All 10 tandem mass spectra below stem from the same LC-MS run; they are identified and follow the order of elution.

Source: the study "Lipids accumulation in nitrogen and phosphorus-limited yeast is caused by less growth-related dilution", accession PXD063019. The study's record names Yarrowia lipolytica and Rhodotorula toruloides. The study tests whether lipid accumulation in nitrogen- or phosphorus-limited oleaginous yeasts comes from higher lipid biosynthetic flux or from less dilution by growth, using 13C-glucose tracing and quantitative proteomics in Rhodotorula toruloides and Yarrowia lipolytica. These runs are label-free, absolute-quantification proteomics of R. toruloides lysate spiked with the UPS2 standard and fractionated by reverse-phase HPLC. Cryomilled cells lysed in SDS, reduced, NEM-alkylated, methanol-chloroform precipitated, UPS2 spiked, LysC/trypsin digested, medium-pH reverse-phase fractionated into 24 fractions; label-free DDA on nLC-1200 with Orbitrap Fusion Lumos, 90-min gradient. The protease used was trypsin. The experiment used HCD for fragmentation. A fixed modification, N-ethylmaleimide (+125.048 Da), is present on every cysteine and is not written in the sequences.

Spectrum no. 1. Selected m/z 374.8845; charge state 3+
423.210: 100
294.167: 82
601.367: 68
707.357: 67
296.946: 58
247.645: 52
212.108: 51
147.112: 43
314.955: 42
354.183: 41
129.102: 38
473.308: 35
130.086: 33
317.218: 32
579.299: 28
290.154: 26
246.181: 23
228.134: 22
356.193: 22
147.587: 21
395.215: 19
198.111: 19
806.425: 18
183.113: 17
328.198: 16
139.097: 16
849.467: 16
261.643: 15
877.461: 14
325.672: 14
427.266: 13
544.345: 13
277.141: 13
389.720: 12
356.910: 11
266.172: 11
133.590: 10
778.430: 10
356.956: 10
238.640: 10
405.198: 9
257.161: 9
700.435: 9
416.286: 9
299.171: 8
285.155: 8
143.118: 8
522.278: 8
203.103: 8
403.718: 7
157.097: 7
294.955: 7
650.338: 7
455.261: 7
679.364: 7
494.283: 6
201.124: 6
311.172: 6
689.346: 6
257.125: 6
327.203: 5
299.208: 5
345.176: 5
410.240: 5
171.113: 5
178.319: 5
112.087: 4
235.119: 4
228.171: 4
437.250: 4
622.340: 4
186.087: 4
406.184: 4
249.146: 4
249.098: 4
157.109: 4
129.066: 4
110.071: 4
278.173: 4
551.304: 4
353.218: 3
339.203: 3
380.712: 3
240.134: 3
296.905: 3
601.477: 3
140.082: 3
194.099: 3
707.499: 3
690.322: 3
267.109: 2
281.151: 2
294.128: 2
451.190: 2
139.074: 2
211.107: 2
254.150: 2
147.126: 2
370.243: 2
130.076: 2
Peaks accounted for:
* 147.112 = y1
* 246.181 = y2
* 317.218 = y3
* 416.286 = y4
* 473.308 = y5
* 544.345 = y6
* 601.367 = y7
* 700.435 = y8
* 294.167 = b2
* 147.587 = b2^2+
* 423.210 = b3
* 212.108 = b3^2+
* 522.278 = b4
* 261.643 = b4^2+
* 579.299 = b5
* 290.154 = b5^2+
* 650.338 = b6
* 325.672 = b6^2+
* 707.357 = b7
* 354.183 = b7^2+
* 806.425 = b8
* 403.718 = b8^2+
* 877.461 = b9
* 129.102 = y1-18
* 130.086 = y1-17
* 228.171 = y2-18
* 299.208 = y3-18
* 277.141 = b2-17
* 139.074 = b2-17^2+
* 405.198 = b3-18
* 406.184 = b3-17
* 203.103 = b3-18^2+
* 281.151 = b5-18^2+
* 689.346 = b7-18
* 345.176 = b7-18^2+
* 266.172 = a2
* 395.215 = a3
* 494.283 = a4
* 551.304 = a5
* 622.340 = a6
* 679.364 = a7
* 778.430 = a8
* 849.467 = a9
* 129.066 = internal-GA
* 143.118 = internal-VA-28
* 157.097 = internal-VG
* 171.113 = internal-VA
* 186.087 = internal-GAG
* 228.134 = internal-VGA
* 249.098 = internal-HE-18
* 267.109 = internal-HE
* 285.155 = internal-VGAG
* 299.171 = internal-AGVA
* 327.203 = internal-GVAV
* 110.071 = imm. H
* 112.087 = imm. R-17
Possible peptides:
1. RHEVGAGVAVK	0.99
Mass error: +1.0 ppm

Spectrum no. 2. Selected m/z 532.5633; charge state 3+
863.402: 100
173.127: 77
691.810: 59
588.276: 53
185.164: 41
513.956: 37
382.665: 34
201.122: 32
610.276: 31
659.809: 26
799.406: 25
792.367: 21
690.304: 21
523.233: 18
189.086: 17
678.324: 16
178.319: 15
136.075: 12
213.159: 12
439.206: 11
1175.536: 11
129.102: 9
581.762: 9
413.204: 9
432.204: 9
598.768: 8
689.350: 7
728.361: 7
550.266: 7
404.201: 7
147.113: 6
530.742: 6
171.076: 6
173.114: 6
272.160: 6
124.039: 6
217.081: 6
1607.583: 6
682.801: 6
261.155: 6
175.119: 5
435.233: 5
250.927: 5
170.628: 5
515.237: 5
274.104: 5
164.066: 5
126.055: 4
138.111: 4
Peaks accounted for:
* 147.113 = y1
* 261.155 = y2
* 1175.536 = y11
* 588.276 = y11^2+
* 690.304 = y13^2+
* 217.081 = b2
* 274.104 = b3
* 129.102 = y1-18
* 530.742 = y10-18^2+
* 189.086 = a2
Possible peptides:
1. SEGM[Oxidation]PSGHSQSSFNK	0.90
Mass error: -0.1 ppm

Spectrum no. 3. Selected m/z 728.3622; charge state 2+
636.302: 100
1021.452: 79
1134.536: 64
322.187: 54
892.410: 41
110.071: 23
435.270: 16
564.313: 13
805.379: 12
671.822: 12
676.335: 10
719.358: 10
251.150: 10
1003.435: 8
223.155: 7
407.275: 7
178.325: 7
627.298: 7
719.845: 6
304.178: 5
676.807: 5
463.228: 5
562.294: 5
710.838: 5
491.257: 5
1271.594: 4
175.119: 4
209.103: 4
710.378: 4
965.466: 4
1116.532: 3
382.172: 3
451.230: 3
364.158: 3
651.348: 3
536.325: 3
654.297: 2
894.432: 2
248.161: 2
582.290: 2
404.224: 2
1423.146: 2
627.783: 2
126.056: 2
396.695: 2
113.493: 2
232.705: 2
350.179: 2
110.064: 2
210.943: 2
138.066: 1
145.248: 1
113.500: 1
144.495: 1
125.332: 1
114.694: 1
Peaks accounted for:
* 175.119 = y1
* 404.224 = y4
* 491.257 = y5
* 562.294 = y6
* 676.335 = y7
* 805.379 = y8
* 892.410 = y9
* 1021.452 = y10
* 1134.536 = y11
* 1271.594 = y12
* 636.302 = y12^2+
* 671.822 = y13^2+
* 322.187 = b3
* 435.270 = b4
* 564.313 = b5
* 651.348 = b6
* 894.432 = b8
* 965.466 = b9
* 1003.435 = y10-18
* 1116.532 = y11-18
* 627.298 = y12-18^2+
* 627.783 = y12-17^2+
* 304.178 = b3-18
* 407.275 = a4
* 719.358 = precursor-18^2+
* 719.845 = precursor-17^2+
* 209.103 = internal-AH
* 223.155 = internal-HL-28
* 251.150 = internal-HL
* 451.230 = internal-AHLE
* 110.071 = imm. H
Possible peptides:
1. LAHLESENASSAAR	0.99
Mass error: -1.0 ppm

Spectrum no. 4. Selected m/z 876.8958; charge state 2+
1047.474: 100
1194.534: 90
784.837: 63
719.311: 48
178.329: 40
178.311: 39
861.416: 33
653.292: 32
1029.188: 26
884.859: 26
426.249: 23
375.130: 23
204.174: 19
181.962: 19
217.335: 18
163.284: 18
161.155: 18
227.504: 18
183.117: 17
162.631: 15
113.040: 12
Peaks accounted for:
* 861.416 = y7
* 1047.474 = y9
* 1194.534 = y10
* 719.311 = y12^2+
* 784.837 = y13^2+
* 653.292 = y11-17^2+
Possible peptides:
1. IAMDQFGEAEENDRK	0.90
Mass error: -0.8 ppm

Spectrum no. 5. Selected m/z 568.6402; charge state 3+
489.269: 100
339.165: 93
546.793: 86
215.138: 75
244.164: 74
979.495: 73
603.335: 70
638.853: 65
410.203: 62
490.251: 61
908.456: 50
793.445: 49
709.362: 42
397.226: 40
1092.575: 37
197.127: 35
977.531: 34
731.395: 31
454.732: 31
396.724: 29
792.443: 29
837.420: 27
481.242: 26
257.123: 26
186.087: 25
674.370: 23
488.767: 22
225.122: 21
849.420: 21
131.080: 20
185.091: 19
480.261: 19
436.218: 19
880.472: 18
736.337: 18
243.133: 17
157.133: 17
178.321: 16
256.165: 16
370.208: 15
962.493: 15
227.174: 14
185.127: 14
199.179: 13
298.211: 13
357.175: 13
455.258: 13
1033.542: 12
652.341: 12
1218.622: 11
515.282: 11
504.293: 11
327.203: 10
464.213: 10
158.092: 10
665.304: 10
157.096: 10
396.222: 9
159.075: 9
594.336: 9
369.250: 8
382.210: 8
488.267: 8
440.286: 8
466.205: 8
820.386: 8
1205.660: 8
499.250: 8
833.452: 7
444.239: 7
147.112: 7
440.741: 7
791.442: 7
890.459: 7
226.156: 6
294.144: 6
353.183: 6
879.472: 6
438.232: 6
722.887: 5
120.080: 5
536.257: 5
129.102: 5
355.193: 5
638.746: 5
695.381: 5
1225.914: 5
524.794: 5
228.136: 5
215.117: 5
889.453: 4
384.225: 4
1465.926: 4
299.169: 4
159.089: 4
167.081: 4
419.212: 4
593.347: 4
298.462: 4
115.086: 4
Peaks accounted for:
* 147.112 = y1
* 244.164 = y2
* 444.239 = y4
* 515.282 = y5
* 652.341 = y6
* 709.362 = y7
* 837.420 = y8
* 419.212 = y8^2+
* 908.456 = y9
* 454.732 = y9^2+
* 979.495 = y10
* 490.251 = y10^2+
* 1092.575 = y11
* 546.793 = y11^2+
* 1205.660 = y12
* 603.335 = y12^2+
* 638.853 = y13^2+
* 674.370 = y14^2+
* 731.395 = y15^2+
* 243.133 = b2
* 357.175 = b3
* 499.250 = b5
* 129.102 = y1-18
* 226.156 = y2-18
* 355.193 = y3-18
* 820.386 = y8-17
* 225.122 = b2-18
* 339.165 = b3-18
* 410.203 = b4-18
* 481.242 = b5-18
* 977.531 = b10-18
* 215.138 = a2
* 157.133 = internal-AI-28
* 158.092 = internal-NA-28
* 185.127 = internal-AI
* 186.087 = internal-NA
* 199.179 = internal-IL-28
* 227.174 = internal-IL
* 256.165 = internal-AAI
* 257.123 = internal-NAA
* 298.211 = internal-AIL
* 299.169 = internal-LNA
* 369.250 = internal-AAIL
* 370.208 = internal-LNAA
* 384.225 = internal-LAAQ
Possible peptides:
1. ELNAAILAAQGHAAEPK	0.99
Mass error: -0.9 ppm

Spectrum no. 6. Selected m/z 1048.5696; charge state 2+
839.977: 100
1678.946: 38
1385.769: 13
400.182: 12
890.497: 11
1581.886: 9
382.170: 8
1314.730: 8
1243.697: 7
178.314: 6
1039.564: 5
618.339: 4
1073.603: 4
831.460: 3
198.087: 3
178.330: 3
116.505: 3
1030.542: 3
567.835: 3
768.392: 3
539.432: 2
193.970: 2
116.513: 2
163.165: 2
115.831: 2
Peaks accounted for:
* 618.339 = y6
* 1073.603 = y10
* 1243.697 = y12
* 1314.730 = y13
* 1385.769 = y14
* 1581.886 = y16
* 1678.946 = y17
* 839.977 = y17^2+
* 890.497 = y18^2+
* 831.460 = y17-17^2+
* 198.087 = b3-18
* 400.182 = b5-18
* 1039.564 = precursor-18^2+
Possible peptides:
1. GSATTPPVAAGIEVARPTVSSK	0.90
Mass error: -1.3 ppm

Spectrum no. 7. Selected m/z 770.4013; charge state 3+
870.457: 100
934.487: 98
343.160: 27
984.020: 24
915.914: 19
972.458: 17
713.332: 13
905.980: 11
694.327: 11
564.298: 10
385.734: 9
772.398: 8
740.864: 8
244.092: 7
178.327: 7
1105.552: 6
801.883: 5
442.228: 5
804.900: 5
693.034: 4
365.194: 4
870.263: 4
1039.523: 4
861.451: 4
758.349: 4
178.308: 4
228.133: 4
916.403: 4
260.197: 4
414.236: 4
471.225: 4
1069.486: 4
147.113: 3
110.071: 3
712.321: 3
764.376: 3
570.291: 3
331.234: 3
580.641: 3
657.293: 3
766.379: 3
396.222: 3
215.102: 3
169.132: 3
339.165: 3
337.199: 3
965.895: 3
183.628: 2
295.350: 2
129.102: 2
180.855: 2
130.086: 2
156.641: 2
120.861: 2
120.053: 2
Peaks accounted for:
* 147.113 = y1
* 260.197 = y2
* 331.234 = y3
* 772.398 = y14^2+
* 870.457 = y16^2+
* 905.980 = y17^2+
* 934.487 = y18^2+
* 984.020 = y19^2+
* 215.102 = b2
* 343.160 = b3
* 442.228 = b4
* 570.291 = b6
* 129.102 = y1-18
* 130.086 = y1-17
* 861.451 = y16-18^2+
* 414.236 = a4
* 228.133 = internal-QV
* 244.092 = internal-DQ
Possible peptides:
1. VDQVGAPVGGRPTMQQVEEALK	0.90
Mass error: -1.1 ppm

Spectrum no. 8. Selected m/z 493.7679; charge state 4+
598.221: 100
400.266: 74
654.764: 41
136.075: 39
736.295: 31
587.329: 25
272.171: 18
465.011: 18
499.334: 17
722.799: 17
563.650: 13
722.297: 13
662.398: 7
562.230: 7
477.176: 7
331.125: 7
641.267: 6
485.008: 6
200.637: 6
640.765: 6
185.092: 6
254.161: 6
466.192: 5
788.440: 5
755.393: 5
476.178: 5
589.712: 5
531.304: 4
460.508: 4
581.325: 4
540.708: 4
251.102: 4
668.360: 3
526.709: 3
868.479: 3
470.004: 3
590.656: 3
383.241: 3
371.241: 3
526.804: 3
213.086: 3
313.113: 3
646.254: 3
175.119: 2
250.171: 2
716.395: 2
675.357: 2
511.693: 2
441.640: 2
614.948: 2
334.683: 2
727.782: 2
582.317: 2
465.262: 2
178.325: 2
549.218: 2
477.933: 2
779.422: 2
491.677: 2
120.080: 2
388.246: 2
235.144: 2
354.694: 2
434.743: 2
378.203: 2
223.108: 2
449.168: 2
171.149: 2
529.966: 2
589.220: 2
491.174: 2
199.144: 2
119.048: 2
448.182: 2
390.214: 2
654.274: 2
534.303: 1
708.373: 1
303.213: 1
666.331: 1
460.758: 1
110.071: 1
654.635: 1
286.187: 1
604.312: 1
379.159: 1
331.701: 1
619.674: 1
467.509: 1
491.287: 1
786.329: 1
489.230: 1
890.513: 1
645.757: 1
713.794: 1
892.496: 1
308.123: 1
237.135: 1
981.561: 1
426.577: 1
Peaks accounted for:
* 175.119 = y1
* 531.304 = y4
* 668.360 = y5
* 334.683 = y5^2+
* 755.393 = y6
* 378.203 = y6^2+
* 868.479 = y7
* 434.743 = y7^2+
* 981.561 = y8
* 491.287 = y8^2+
* 526.804 = y9^2+
* 426.577 = y11^3+
* 716.395 = y13^2+
* 477.933 = y13^3+
* 529.966 = y14^3+
* 563.650 = y15^3+
* 587.329 = y16^3+
* 619.674 = y17^3+
* 465.011 = y17^4+
* 213.086 = b2
* 582.317 = y10-17^2+
* 185.092 = a2
* 110.071 = imm. H
* 465.262 = y17^4+ isotope
Possible peptides:
1. DPATRPGPQALLSHGWIR	0.90
Mass error: -0.7 ppm

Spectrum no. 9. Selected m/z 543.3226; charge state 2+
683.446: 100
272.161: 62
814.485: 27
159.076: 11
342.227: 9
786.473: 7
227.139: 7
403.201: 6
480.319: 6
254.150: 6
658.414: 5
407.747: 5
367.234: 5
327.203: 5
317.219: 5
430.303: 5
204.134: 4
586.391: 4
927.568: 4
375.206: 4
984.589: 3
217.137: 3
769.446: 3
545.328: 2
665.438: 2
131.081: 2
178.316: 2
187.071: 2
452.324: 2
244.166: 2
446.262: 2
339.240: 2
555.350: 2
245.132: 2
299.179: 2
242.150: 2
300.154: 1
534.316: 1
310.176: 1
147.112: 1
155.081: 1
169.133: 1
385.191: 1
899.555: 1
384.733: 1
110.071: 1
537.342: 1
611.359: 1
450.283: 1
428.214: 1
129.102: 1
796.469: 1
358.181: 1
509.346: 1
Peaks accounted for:
* 147.112 = y1
* 204.134 = y2
* 317.219 = y3
* 430.303 = y4
* 586.391 = y6
* 683.446 = y7
* 342.227 = y7^2+
* 814.485 = y8
* 407.747 = y8^2+
* 927.568 = y9
* 984.589 = y10
* 159.076 = b2
* 272.161 = b3
* 403.201 = b4
* 129.102 = y1-18
* 254.150 = b3-18
* 385.191 = b4-18
* 131.081 = a2
* 244.166 = a3
* 375.206 = a4
* 534.316 = precursor-18^2+
* 155.081 = internal-PG
* 217.137 = internal-LM-28
* 245.132 = internal-LM
* 367.234 = internal-PGVL
* 480.319 = internal-PGVLL
* 537.342 = internal-PGVLLG
Possible peptides:
1. TGLMPGVLLGK	0.99
Mass error: -0.7 ppm
Probable second peptide in the scan: DAIQIVDALK (2+, m/z 543.31): b2 187.071, b3 300.154, b4 428.214, y4 446.262, y5 545.328, y6 658.414, y7 786.473, y8 899.555

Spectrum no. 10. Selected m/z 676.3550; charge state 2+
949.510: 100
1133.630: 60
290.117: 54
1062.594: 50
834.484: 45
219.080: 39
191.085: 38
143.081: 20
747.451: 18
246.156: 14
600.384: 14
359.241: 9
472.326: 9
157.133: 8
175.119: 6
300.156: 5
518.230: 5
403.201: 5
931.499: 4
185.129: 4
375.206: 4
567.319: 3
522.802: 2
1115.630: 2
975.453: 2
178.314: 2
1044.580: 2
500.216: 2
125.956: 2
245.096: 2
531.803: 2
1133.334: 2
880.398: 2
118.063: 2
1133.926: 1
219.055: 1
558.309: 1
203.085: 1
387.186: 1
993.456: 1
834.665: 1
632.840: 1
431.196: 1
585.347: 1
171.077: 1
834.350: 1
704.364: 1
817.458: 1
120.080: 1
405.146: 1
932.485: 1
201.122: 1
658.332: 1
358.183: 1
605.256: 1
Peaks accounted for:
* 175.119 = y1
* 246.156 = y2
* 359.241 = y3
* 472.326 = y4
* 600.384 = y5
* 747.451 = y6
* 834.484 = y7
* 949.510 = y8
* 1062.594 = y9
* 531.803 = y9^2+
* 1133.630 = y10
* 567.319 = y10^2+
* 632.840 = y11^2+
* 219.080 = b2
* 290.117 = b3
* 403.201 = b4
* 518.230 = b5
* 605.256 = b6
* 817.458 = y7-17
* 931.499 = y8-18
* 932.485 = y8-17
* 1044.580 = y9-18
* 1115.630 = y10-18
* 558.309 = y10-18^2+
* 500.216 = b5-18
* 975.453 = b9-18
* 191.085 = a2
* 375.206 = a4
* 157.133 = internal-AL-28
* 185.129 = internal-AL
* 203.085 = internal-MA
* 300.156 = internal-ALD
* 387.186 = internal-ALDS
* 431.196 = internal-MALD
* 120.080 = imm. F
Possible peptides:
1. SMALDSFQLLAR	0.99
Mass error: -0.8 ppm